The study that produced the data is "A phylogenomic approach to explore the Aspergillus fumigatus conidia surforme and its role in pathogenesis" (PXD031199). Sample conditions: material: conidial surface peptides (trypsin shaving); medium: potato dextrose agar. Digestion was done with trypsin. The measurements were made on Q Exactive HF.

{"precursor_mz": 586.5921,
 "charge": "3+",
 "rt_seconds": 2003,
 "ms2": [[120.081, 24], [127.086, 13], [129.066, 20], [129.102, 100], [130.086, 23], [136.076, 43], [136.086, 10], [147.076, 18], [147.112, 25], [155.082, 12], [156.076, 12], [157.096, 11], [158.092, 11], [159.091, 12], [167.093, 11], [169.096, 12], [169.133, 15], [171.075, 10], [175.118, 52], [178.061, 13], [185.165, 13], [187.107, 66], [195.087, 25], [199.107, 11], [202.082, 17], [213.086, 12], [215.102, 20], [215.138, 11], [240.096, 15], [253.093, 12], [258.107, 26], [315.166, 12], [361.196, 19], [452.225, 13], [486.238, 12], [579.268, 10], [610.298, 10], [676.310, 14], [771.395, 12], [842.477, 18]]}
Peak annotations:
175.12 y1 +R
452.23 y4 +YGG
486.24 y8++
579.27 y10++ +AD
676.31 y12++ +GH
158.09 y1-NH3
258.11 b3-H2O
147.08 a2
120.08 imm(F)
136.08 imm(Y)
Putative IDs: {"SSTMGHADTFDRYGGR": "90%"}
Formula: C72H108N24O26S | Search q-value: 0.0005 | Neutral mass: 1756.754 Da